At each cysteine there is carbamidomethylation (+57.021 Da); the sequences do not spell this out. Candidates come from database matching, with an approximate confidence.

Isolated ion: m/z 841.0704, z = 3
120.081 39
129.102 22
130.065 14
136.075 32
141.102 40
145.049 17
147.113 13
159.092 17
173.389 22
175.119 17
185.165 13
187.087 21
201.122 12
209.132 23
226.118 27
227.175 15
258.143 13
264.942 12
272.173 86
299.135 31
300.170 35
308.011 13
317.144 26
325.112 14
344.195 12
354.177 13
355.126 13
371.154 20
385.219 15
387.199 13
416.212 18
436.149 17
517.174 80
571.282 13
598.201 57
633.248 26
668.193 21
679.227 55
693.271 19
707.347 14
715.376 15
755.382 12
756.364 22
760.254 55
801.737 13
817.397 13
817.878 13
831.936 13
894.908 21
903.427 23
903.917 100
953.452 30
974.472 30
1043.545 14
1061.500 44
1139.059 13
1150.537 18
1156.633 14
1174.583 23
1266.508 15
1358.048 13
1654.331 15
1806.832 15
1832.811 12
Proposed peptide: LWSTQVPSADFDLSAFNAGEHTK - 0.99
Theoretical neutral mass: 2520.1921 Da; Precursor error: -1.1 ppm; Explained intensity: 45%; Neutral mass: 2520.189 Da; Order not shown by the fragments: L1-W2, T4-Q5, P7-D12, N17-A18, G19-E20, H21-T22
Peaks accounted for:
903.917,y17^2
272.173,a2
1061.500,y10
120.081,imm F
300.170,b2
299.135,int. STQ-H2O
974.472,y9
953.452,y18^2
633.248,int. PSADFD
317.144,int. STQ
1174.583,y11
903.427,y8
756.364,y7
129.102,y1-H2O
894.908,y17-H2O^2
371.154,int. PSAD
416.212,int. STQV
159.092,imm W
385.219,y3
715.376,b6
1806.832,y17
571.282,y5
387.199,b3
147.113,y1

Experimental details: Fecal microbes isolated by differential centrifugation; triflic acid protein extraction, reduction, alkylation, trypsin digestion (or FP-probe streptavidin enrichment); C18 desalting; 4 h nano C18 gradient; Orbitrap Fusion DDA, MS1 120K, MS2 30K. Sample conditions: organism: human gut microbiota; material: fecal microbes (stool). The peptides come from proteins digested with trypsin. Precursors were fragmented using HCD; instrument: Orbitrap Fusion.